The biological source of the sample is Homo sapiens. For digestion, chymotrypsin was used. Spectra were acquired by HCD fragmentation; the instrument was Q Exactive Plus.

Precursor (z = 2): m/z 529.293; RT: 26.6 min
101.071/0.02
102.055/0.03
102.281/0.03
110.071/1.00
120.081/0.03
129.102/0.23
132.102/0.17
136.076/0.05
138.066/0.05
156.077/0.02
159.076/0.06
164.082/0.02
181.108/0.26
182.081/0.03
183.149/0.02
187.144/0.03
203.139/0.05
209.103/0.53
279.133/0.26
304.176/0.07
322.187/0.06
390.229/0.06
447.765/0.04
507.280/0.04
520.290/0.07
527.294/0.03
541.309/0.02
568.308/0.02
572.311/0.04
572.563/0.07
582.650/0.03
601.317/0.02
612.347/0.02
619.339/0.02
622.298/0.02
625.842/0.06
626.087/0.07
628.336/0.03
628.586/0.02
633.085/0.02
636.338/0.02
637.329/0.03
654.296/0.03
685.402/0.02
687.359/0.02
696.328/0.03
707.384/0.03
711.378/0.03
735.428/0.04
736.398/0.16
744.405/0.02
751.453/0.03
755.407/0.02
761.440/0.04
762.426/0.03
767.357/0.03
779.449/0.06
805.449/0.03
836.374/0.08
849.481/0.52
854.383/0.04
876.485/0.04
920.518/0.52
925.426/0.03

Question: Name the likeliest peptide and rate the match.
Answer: HAIVRTTPY, 99%

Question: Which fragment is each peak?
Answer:
182.081 y1
279.133 y2
637.329 y5
736.398 y6
849.481 y7
920.518 y8
209.103 b2
322.187 b3
779.449 b7
390.229 b7++
304.176 b3-H2O
761.440 b7-H2O
762.426 b7-NH3
181.108 a2
751.453 a7
520.290 p-H2O++
110.071 Imm-H
136.076 Imm-Y

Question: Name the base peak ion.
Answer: For m/z 110.071, the assignment is Imm-H: the immonium ion of histidine.